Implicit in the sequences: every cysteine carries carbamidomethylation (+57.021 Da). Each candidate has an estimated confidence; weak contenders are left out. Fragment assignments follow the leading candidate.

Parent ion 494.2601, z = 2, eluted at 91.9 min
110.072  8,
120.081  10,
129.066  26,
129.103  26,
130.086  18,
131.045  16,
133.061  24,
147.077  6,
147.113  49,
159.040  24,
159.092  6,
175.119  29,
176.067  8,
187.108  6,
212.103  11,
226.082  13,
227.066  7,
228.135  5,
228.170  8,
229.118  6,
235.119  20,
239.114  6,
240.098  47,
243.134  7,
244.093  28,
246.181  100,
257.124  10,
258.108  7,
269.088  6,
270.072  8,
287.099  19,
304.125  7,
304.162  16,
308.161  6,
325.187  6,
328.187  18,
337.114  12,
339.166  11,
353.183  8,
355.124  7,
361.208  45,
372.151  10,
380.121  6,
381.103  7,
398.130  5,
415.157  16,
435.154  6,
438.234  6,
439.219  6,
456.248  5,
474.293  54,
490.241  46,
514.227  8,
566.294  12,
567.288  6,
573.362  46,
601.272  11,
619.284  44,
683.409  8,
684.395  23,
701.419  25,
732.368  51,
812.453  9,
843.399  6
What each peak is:
  147.113 y1 +K
  246.181 y2 +V
  361.208 y3 +D
  474.293 y4 +L
  573.362 y5 +V
  701.419 y6 +Q
  159.040 b1 +(+43.01)-D
  287.099 b2 +Q
  415.157 b3 +Q
  514.227 b4 +V
  129.103 y1-H2O
  130.086 y1-NH3
  228.170 y2-H2O
  683.409 y6-H2O
  684.395 y6-NH3
  812.453 y7-NH3
  269.088 b2-H2O
  270.072 b2-NH3
  398.130 b3-NH3
  131.045 a1
  228.135 internal QV
  229.118 internal LD
  257.124 internal QQ
  328.187 internal VLD
  456.248 internal QVLD
Best candidate: (+43.01)-DQQVLDVK (99%)
Mods: carbamylation on the N-terminus | Chemical formula: C41H70N12O16 | Cleavages seen: 7 of 7 | Source protein: SUMO-activating enzyme subunit 2 (UBA2, Q9UBT2)

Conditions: The biological material was derived from Homo sapiens. Recorded for this sample: strain: HEK293T; material: cells; method: Q Exactive, data-dependent MS/MS. For digestion, trypsin was used. Fragmentation by HCD.